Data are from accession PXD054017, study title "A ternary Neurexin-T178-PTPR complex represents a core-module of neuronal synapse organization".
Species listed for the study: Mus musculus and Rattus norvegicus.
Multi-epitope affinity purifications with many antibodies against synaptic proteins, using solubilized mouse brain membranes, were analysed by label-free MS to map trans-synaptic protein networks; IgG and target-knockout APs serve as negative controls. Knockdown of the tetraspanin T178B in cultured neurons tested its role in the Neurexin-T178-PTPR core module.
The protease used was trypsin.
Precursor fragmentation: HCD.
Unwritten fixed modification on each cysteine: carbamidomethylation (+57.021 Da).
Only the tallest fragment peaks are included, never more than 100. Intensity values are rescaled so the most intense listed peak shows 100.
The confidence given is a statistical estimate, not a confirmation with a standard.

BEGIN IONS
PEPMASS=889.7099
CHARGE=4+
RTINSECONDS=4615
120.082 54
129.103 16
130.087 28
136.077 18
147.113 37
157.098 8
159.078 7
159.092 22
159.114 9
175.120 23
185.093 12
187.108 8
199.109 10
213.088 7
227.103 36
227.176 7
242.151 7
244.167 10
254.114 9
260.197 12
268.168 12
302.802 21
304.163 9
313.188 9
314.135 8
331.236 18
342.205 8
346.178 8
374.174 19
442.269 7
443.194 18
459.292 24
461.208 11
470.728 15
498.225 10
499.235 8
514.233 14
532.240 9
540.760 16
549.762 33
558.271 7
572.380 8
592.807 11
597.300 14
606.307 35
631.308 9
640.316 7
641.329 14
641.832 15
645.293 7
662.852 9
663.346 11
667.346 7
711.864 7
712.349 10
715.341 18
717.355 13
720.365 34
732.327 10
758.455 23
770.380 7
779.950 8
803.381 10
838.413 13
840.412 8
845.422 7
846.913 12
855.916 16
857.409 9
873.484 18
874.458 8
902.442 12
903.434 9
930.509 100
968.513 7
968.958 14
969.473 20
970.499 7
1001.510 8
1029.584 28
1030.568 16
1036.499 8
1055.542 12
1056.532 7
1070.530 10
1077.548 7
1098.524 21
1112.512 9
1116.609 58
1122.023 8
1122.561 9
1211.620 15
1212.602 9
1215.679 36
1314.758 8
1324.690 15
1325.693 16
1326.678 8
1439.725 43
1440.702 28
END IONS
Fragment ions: 147.113: y1, 260.197: y2, 331.236: y3, 459.292: y4, 572.380: y5, 758.455: y6, 873.484: y7, 930.509: y8, 1029.584: y9, 1116.609: y10, 1215.679: y11, 1314.758: y12, 159.078: b2, 715.341: b7, 1098.524: b11, 549.762: b11++, 1211.620: b12, 606.307: b12++, 1324.690: b13, 662.852: b13++, 1439.725: b14, 720.365: b14++, 855.916: b17++, 968.958: b19++, 129.103: y1-H2O, 130.087: y1-NH3, 442.269: y4-NH3, 1001.510: y19-H2O++, 540.760: b11-H2O++, 597.300: b12-H2O++, 846.913: b17-H2O++, 1112.512: b22-H2O++, 1070.530: a11, 157.098: internal VG, 159.114: internal VS-CO, 185.093: internal PS, 187.108: internal VS, 199.109: internal PE-CO, 213.088: internal DP, 227.103: internal PE, 227.176: internal LL, 242.151: internal LQ, 313.188: internal LQA, 314.135: internal PES, 342.205: internal LLD, 374.174: internal PEF, 461.208: internal SPEF, 498.225: internal PSSPE, 532.240: internal PEFSA, 631.308: internal PEFSAV, 645.293: internal PSSPEF, 120.082: Imm-F, 159.092: Imm-W, 1325.693: b13 isotope
Peptide call: TGPESSRPNTALLDPSSPEFSAVVSVGDWLQAIK (prob. 99%)
Formula: C157H247N41O53
Matched intensity: 67%
Organism: Rattus norvegicus
Neutral mass: 3554.810 Da
Order not shown by the fragments: T1-G2, P3-R7, P8-A11, P15-S17, P18-E19, F20-A22